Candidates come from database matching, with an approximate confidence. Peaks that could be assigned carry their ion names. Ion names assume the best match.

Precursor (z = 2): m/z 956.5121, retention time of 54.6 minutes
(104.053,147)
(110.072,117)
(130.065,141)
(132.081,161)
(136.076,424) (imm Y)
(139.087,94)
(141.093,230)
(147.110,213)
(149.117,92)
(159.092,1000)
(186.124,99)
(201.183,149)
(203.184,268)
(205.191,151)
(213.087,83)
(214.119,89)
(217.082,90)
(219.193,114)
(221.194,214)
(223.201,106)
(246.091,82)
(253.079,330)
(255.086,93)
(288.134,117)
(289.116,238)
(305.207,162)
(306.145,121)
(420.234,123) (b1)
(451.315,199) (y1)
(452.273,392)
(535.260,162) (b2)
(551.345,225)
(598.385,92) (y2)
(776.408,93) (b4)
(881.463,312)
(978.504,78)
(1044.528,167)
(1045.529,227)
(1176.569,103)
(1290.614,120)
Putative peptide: [+304.2054]-DDLQYLFDFK[+304.2054] - 70%
Neutral mass: 1911.010 Da

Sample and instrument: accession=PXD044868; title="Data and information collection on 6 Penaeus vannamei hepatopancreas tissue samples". The sample comes from Penaeus vannamei. The sample was digested using trypsin. The measurements were made on Q Exactive HF.